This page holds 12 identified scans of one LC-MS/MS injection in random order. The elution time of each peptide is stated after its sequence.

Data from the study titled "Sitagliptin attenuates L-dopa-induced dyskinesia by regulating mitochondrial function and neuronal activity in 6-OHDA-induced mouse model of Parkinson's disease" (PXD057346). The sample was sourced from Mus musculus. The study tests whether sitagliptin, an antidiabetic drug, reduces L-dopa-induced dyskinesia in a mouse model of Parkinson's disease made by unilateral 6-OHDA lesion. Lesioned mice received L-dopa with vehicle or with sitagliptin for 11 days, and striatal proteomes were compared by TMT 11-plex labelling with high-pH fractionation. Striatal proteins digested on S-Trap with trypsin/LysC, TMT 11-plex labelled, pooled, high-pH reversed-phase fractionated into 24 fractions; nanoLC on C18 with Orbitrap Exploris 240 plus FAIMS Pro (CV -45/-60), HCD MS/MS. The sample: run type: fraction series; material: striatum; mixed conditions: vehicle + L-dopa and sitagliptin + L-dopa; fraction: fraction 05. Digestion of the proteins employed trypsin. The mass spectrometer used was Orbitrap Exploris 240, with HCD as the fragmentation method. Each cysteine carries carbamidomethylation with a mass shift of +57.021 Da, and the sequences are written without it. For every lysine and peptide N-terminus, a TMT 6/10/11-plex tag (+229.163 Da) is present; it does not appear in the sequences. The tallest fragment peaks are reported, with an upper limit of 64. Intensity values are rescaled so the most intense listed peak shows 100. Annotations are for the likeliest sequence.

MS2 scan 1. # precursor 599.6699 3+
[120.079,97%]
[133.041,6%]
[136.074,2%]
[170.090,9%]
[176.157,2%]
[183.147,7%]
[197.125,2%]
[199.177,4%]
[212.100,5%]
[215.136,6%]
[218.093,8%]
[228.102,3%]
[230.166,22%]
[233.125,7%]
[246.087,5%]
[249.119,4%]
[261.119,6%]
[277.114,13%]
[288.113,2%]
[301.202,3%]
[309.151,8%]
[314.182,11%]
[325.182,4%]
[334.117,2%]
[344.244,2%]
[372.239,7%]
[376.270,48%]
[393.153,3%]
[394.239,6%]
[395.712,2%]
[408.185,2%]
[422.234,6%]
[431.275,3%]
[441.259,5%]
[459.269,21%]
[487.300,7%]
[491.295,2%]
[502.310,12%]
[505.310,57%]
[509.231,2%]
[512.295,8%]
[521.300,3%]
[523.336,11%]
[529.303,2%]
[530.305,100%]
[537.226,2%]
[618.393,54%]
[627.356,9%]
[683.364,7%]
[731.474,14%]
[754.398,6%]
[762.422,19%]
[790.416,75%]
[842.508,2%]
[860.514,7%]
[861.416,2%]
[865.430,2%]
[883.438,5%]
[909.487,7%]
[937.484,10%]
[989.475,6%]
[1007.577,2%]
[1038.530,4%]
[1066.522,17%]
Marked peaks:
ion	m/z
y1	376.270
y2	505.310
y3	618.393
y4	731.474
y5	860.514
y6	1007.577
b1	301.202
b2	372.239
b3	459.269
b4	530.305
b5	627.356
b6	790.416
b7	937.484
b8	1066.522
y2-H2O	487.300
y5-H2O	842.508
b3-H2O	441.259
b4-H2O	512.295
a2	344.244
a3	431.275
a4	502.310
a6	762.422
a7	909.487
a8	1038.530
internal PY-CO	233.125
internal FE-CO	249.119
internal PY	261.119
internal FE	277.114
internal PYF	408.185
internal PYFE	537.226
immonium F	120.079
immonium Y	136.074
tag ion	230.166
ID: AASAPYFEILEK
Estimated probability: 99%
tR = 88.5 min

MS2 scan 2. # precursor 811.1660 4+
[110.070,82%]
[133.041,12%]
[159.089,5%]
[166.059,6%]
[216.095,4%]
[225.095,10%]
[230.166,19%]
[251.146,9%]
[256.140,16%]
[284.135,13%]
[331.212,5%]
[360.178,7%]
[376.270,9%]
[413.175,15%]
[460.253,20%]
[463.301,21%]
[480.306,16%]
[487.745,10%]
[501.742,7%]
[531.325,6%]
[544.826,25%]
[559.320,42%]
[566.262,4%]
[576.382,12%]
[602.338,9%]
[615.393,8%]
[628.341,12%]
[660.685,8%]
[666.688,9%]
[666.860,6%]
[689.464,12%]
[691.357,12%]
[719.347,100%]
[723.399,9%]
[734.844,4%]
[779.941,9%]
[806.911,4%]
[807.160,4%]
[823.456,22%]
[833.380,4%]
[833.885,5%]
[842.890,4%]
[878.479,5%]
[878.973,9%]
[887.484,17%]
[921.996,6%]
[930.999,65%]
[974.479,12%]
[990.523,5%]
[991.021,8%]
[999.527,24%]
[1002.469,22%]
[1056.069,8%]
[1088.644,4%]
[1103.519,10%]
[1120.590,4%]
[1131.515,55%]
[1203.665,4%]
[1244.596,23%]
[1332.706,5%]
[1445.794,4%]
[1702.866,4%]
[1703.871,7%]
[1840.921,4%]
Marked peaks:
ion	m/z
y1	376.270
y2	463.301
y3	576.382
y4	689.464
y6++	480.306
y7	1088.644
y7++	544.826
y8	1203.665
y8++	602.338
y9	1332.706
y9++	666.860
y10	1445.794
y10++	723.399
y11++	779.941
y12++	823.456
y13++	887.484
y14++	930.999
y15++	999.527
y15+++	666.688
y16++	1056.069
y17++	1120.590
b1	331.212
b2	460.253
b3	559.320
b4	719.347
b6	1002.469
b7	1131.515
b8	1244.596
b10++	734.844
y13-H2O++	878.479
y13-NH3++	878.973
y14-H2O++	921.996
y15-H2O++	990.523
y15-NH3++	991.021
b12-H2O++	833.380
a3	531.325
a4	691.357
a6	974.479
a7	1103.519
parent-NH3++++	806.911
internal SQ	216.095
internal HS	225.095
internal IH	251.146
internal PW-CO	256.140
internal PW	284.135
internal PWE	413.175
internal WEIH	566.262
immonium H	110.070
immonium C(cam)	133.041
immonium W	159.089
tag ion	230.166
parent-NH3++++ 13C	807.160
b12-H2O++ 13C	833.885
ID: TEVCPWEIHSQSLLEDENRLISK
Estimated probability: 99%
tR = 79.4 min

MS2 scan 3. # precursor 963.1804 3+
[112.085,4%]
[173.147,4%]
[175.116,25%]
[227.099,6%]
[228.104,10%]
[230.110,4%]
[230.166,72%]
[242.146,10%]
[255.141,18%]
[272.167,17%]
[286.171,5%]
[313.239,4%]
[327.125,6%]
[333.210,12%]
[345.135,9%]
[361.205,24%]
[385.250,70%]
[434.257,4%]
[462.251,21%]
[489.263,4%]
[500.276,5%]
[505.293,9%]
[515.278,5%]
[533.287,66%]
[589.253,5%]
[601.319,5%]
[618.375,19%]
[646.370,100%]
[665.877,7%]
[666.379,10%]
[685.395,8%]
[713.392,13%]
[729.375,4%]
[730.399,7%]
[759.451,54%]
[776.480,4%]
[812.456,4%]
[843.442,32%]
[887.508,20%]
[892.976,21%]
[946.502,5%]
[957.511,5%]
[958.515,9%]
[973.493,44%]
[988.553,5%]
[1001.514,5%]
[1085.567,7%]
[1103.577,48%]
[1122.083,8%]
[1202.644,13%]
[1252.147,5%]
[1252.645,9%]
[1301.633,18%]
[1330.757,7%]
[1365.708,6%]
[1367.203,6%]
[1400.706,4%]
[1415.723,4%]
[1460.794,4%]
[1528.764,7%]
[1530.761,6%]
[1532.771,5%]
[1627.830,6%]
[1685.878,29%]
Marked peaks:
ion	m/z
y1	175.116
y2	272.167
y3	385.250
y4	500.276
y5	601.319
y6	729.375
y8	973.493
y9	1330.757
y9++	665.877
y10++	730.399
y12	1685.878
y12++	843.442
y13++	892.976
b1	361.205
b2	462.251
b3	533.287
b4	646.370
b5	759.451
b6	887.508
b7	988.553
b8	1103.577
b9	1202.644
b18++	1252.147
y2-NH3	255.141
b3-H2O	515.278
b8-H2O	1085.567
a1	333.210
a2	434.257
a3	505.293
a4	618.375
parent-NH3+++	957.511
internal PE	227.099
internal QT	230.110
internal LQ	242.146
internal TAI	286.171
internal QTD-H2O	327.125
internal QTD	345.135
internal PFQTD	589.253
internal PEEK	713.392
immonium R-NH3	112.085
tag ion	230.166
y9++ 13C	666.379
b18++ 13C	1252.645
ID: MTAILQTDVPEEKPFQTDLPR
Estimated probability: 99%
tR = 87.4 min

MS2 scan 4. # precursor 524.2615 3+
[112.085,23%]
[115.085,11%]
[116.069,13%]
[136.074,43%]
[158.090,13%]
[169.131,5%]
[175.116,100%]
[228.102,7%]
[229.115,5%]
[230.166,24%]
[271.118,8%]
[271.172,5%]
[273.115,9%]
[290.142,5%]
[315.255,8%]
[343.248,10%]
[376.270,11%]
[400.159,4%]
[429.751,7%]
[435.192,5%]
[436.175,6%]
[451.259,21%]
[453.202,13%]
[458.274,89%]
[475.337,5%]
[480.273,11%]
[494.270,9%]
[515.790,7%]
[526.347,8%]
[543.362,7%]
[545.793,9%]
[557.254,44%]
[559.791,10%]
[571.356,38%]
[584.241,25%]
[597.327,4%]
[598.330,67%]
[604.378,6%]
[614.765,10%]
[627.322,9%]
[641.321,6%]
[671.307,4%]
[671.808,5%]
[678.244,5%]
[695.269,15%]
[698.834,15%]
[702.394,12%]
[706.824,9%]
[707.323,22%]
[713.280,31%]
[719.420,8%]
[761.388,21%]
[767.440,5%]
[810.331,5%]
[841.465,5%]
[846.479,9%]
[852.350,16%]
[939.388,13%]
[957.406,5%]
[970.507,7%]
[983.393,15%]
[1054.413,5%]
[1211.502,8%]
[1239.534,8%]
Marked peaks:
ion	m/z
y1	175.116
y2	290.142
y3	453.202
y4	584.241
y5	713.280
y6++	435.192
y8++	557.254
y9++	614.765
b1	343.248
b2	458.274
b3	571.356
b4	702.394
b5++	429.751
b6++	494.270
b7++	559.791
b8++	641.321
b9++	698.834
y1-NH3	158.090
y2-NH3	273.115
y3-NH3	436.175
y5-H2O	695.269
y6-NH3	852.350
y7-NH3	983.393
y9-NH3	1211.502
b5-NH3	841.465
b6-NH3	970.507
a1	315.255
a3	543.362
internal DL	229.115
immonium R-NH3	112.085
immonium Y	136.074
tag ion	230.166
ID: LDLMREMYDR
Estimated probability: 99%
tR = 70.4 min

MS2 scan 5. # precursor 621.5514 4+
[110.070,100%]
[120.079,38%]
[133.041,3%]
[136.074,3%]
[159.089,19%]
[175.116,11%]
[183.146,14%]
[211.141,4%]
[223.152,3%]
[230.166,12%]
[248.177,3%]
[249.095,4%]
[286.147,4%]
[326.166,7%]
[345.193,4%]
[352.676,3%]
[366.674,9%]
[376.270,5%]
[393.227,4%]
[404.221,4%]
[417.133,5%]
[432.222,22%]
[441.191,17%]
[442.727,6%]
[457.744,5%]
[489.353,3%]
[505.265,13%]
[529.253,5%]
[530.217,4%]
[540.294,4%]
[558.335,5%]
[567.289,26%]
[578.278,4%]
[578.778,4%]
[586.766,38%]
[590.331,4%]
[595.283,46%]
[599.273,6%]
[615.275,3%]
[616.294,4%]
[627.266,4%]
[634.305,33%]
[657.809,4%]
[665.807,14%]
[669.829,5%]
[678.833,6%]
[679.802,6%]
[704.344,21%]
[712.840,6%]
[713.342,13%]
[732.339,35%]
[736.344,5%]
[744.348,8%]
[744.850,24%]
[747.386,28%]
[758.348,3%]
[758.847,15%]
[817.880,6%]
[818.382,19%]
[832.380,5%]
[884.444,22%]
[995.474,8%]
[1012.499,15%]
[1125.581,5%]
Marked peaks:
ion	m/z
y1	175.116
y3	404.221
y4	505.265
y5	634.305
y6	747.386
y7	884.444
y7++	442.727
y8	1012.499
y9	1125.581
b1	345.193
b2	432.222
b3	595.283
b4	732.339
b4++	366.674
b7++	529.253
b8++	586.766
b9++	679.802
b10++	736.344
y2-NH3	286.147
y5-H2O	616.294
y8-NH3	995.474
a3	567.289
a4	704.344
internal PL-CO	183.146
internal PL	211.141
internal PLD	326.166
internal DDW	417.133
internal PLDD	441.191
internal LDDW	530.217
internal PLDDW	627.266
immonium H	110.070
immonium Y	136.074
immonium W	159.089
tag ion	230.166
ID: DSYHPLDDWIQHIETTQR
Estimated probability: 99%
tR = 75.0 min

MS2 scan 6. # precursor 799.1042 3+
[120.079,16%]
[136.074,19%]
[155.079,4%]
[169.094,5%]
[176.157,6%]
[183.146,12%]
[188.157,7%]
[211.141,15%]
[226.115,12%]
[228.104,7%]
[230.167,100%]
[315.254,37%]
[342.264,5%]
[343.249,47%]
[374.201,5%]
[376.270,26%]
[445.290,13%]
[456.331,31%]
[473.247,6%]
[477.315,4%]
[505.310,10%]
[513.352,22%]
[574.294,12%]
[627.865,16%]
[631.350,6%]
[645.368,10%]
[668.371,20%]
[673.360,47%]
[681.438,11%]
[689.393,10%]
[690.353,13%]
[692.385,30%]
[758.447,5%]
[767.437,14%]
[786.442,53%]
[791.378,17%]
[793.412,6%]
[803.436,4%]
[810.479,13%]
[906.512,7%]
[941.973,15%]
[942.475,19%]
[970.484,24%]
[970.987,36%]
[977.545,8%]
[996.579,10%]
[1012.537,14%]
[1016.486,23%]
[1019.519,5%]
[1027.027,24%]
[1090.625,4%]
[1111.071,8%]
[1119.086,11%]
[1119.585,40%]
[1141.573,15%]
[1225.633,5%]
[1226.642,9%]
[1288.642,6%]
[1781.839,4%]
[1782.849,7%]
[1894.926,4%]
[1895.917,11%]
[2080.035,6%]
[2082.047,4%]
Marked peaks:
ion	m/z
y1	376.270
y2	505.310
y3	668.371
y4	767.437
y8++	627.865
y9++	692.385
y11++	793.412
y14++	941.973
y15++	970.484
y16++	1027.027
b1	343.249
b2	456.331
b3	513.352
b5	681.438
b6	810.479
b8	1012.537
b9	1141.573
b10	1288.642
y5-NH3	906.512
y6-NH3	977.545
y7-NH3	1090.625
a1	315.254
internal GP	155.079
internal PA	169.094
internal GPA	226.115
immonium F	120.079
immonium Y	136.074
tag ion	230.167
y14++ 13C	942.475
y15++ 13C	970.987
ID: ILGPAESDEFLARVYEK
Estimated probability: 99%
tR = 88.8 min

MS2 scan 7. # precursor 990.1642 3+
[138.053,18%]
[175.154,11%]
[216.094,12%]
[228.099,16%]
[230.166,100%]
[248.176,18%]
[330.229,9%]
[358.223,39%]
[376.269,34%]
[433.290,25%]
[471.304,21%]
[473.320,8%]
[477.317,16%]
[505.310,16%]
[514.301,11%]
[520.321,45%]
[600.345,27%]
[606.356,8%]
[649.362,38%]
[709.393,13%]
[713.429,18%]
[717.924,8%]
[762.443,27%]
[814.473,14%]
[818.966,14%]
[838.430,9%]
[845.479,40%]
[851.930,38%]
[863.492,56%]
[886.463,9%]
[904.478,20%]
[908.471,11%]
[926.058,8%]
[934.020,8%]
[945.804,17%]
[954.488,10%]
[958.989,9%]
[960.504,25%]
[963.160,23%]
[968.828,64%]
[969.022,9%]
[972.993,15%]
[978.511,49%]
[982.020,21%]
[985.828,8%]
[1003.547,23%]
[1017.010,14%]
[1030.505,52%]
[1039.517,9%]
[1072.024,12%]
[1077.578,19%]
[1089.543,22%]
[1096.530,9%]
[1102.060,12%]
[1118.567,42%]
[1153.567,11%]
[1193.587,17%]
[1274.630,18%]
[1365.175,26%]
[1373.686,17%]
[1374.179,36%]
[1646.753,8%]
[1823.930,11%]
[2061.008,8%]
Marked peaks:
ion	m/z
y1	376.269
y2	433.290
y3	520.321
y4	649.362
y5	762.443
b1	358.223
b2	471.304
b3	600.345
b4	713.429
b5	814.473
b7++	514.301
b13++	851.930
b14++	908.471
b15++	972.993
b16++	1030.505
y6-CH4SO	845.479
y7-CH4SO	960.504
y8-CH4SO	1089.543
a1	330.229
parent-CH4SO+++	968.828
tag ion	230.166
ID: QLEITGRTTTNEELEDM(+15.99)LESGK
Estimated probability: 99%
tR = 66.2 min

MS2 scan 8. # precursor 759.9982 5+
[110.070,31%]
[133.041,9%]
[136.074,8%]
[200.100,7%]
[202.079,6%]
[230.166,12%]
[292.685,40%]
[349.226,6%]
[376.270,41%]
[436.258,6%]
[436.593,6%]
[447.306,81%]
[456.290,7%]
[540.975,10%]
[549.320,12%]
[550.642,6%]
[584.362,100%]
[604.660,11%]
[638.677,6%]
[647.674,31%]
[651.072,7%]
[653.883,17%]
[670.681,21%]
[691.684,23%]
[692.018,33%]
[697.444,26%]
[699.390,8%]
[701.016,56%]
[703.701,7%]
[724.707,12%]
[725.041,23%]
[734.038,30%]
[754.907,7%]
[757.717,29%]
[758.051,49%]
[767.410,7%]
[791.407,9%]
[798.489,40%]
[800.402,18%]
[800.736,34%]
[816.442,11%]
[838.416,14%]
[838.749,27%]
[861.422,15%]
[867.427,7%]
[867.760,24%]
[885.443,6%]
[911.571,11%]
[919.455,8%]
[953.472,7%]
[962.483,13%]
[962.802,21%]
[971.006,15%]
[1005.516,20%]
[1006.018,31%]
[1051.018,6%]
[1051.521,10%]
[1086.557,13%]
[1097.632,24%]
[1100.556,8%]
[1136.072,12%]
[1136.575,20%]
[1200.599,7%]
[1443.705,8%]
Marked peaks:
ion	m/z
y1	376.270
y2	447.306
y3	584.362
y3++	292.685
y4	697.444
y4++	349.226
y5	798.489
y6	911.571
y6++	456.290
y8	1097.632
y8++	549.320
y11++	699.390
y23+++	953.472
b9++	653.883
b9+++	436.258
b13+++	604.660
b14++	971.006
b14+++	647.674
b15++	1051.018
b15+++	701.016
b16++	1100.556
b16+++	734.038
b17++	1136.072
b17+++	757.717
b18+++	800.402
b19+++	838.416
b20+++	867.427
b22+++	919.455
y12-NH3++	754.907
b12-NH3++	816.442
internal AQ	200.100
internal NS	202.079
immonium H	110.070
immonium C(cam)	133.041
immonium Y	136.074
tag ion	230.166
b9+++ 13C	436.593
b17+++ 13C	758.051
b18+++ 13C	800.736
b19+++ 13C	838.749
b15++ 13C	1051.521
b17++ 13C	1136.575
ID: IQPLRTPRDENVYECVAQNSVGEITIHAK
Estimated probability: 99%
tR = 70.4 min

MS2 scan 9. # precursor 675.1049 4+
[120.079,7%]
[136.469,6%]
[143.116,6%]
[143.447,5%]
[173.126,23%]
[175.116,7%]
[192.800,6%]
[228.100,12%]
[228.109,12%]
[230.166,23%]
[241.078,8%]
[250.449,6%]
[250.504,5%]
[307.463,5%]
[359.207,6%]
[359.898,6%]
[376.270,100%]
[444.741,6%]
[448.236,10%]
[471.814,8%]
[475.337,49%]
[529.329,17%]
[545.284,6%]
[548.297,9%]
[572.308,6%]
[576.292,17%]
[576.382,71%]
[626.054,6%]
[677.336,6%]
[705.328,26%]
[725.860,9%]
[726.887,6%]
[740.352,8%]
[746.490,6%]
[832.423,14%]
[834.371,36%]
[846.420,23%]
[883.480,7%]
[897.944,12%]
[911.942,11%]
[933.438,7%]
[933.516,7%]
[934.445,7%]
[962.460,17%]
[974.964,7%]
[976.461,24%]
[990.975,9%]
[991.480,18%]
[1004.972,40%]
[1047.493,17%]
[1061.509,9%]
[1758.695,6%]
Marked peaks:
ion	m/z
y1	376.270
y2	475.337
y3	576.382
y5	746.490
b2	448.236
b3	576.292
b4	705.328
b5	834.371
b6	933.438
b12++	846.420
b13++	911.942
b14++	976.461
b15++	1004.972
b16++	1061.509
a3	548.297
a4	677.336
immonium F	120.079
tag ion	230.166
b6 13C	934.445
ID: MSQEEVNVFRLEMEGITVK
Estimated probability: 99%
tR = 94.0 min

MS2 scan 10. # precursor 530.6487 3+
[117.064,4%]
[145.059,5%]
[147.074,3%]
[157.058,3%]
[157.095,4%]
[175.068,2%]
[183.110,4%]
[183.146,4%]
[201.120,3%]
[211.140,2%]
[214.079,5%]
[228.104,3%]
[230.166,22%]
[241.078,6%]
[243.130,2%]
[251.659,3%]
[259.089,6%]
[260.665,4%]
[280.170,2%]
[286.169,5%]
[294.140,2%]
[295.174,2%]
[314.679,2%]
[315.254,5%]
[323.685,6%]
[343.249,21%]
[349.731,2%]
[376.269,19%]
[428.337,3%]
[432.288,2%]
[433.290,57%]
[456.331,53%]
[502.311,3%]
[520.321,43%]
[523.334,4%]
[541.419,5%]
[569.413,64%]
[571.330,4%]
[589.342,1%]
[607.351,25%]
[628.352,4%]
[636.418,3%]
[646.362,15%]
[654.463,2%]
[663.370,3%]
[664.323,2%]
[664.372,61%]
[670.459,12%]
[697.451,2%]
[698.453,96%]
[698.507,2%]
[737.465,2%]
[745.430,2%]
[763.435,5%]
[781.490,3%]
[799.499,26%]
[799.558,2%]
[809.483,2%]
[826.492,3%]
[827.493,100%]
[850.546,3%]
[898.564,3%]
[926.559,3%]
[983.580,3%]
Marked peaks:
ion	m/z
y1	376.269
y2	433.290
y3	520.321
y3++	260.665
y4	607.351
y5	664.372
y6	763.435
b1	343.249
b2	456.331
b3	569.413
b4	698.453
b5	827.493
b6	926.559
b7	983.580
y3-H2O	502.311
y3-H2O++	251.659
y4-H2O	589.342
y4-H2O++	295.174
y5-H2O	646.362
y5-H2O++	323.685
y6-H2O	745.430
b5-H2O	809.483
a1	315.254
a2	428.337
a3	541.419
a4	670.459
a5	799.499
a6	898.564
internal GS-CO	117.064
internal GS	145.059
internal SS-CO	147.074
internal SS-H2O	157.058
internal VG	157.095
internal SS	175.068
internal EE-H2O	241.078
internal LE	243.130
internal EE	259.089
tag ion	230.166
ID: LLLEEVGSSGK
Estimated probability: 99%
tR = 74.4 min

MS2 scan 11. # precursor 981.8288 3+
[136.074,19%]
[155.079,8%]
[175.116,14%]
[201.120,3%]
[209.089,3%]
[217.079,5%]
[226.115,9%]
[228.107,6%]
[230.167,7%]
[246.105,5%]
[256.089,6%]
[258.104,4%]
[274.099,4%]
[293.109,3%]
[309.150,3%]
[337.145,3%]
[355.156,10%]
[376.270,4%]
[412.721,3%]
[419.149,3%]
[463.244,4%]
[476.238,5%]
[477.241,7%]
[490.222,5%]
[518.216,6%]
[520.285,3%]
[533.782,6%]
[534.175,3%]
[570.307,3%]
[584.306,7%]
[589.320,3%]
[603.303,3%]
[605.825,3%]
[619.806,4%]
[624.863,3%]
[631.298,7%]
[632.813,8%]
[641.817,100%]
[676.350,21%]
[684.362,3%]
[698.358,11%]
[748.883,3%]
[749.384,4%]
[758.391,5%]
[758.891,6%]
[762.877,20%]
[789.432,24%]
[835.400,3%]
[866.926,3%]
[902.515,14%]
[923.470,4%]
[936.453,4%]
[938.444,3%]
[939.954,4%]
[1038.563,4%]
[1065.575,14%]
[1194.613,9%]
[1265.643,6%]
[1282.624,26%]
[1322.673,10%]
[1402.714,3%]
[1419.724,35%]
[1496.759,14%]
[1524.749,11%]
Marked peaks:
ion	m/z
y1	175.116
y4	476.238
y5	589.320
y6	676.350
y7	789.432
y8	902.515
y9	1065.575
y10	1194.613
y11	1265.643
y12	1322.673
y13	1419.724
b6++	477.241
b7++	533.782
b8++	584.306
b9	1282.624
b9++	641.817
b10++	698.358
b11	1524.749
b11++	762.877
b15++	939.954
b5-NH3	835.400
b6-NH3	936.453
b9-H2O++	632.813
b14-NH3++	866.926
a11	1496.759
internal PG	155.079
internal IS	201.120
internal TD	217.079
internal PGA	226.115
internal GAE	258.104
internal EY	293.109
internal EPGA	355.156
internal PGAEY	518.216
internal PGAEYI	631.298
immonium Y	136.074
tag ion	230.167
ID: DRTSYTLTDLEPGAEYIISITAER
Estimated probability: 99%
tR = 101.9 min

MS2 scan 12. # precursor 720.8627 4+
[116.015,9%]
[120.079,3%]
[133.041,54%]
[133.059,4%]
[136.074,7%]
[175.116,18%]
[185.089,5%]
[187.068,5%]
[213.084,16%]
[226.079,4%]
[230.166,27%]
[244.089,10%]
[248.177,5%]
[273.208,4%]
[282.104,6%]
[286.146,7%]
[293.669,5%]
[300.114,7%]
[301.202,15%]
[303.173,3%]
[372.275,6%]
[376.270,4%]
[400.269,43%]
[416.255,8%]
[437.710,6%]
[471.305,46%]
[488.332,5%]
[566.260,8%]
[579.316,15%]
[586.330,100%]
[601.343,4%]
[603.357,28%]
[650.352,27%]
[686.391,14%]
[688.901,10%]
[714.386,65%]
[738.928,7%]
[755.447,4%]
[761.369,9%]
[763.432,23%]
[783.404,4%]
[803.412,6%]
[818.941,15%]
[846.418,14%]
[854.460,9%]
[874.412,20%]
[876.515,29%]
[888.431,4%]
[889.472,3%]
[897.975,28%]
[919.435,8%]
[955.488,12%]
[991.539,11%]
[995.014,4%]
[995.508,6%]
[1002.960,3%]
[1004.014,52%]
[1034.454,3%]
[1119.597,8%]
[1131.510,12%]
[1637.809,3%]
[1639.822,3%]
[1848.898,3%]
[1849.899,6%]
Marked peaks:
ion	m/z
y1	175.116
y2	303.173
y3	416.255
y4	579.316
y5	650.352
y6	763.432
y7	876.515
y8	991.539
y9	1119.597
y10++	738.928
y11++	818.941
y12++	854.460
y13++	897.975
y14++	955.488
y15++	1004.014
b1	301.202
b2	400.269
b3	471.305
b4	586.330
b5	714.386
b6	874.412
b14++	1002.960
y2-NH3	286.146
y15-H2O++	995.014
y15-NH3++	995.508
a1	273.208
a2	372.275
a5	686.391
a6	846.418
internal PD-CO	185.089
internal AD	187.068
internal PD	213.084
internal DQ	244.089
internal PDS-H2O	282.104
internal PDS	300.114
internal KQD	601.343
internal CKQD	761.369
internal PDSACK	888.431
immonium C(cam)	133.041
immonium Y	136.074
tag ion	230.166
ID: AVADQCPDSACKQDLLAYLQR
Estimated probability: 99%
tR = 78.6 min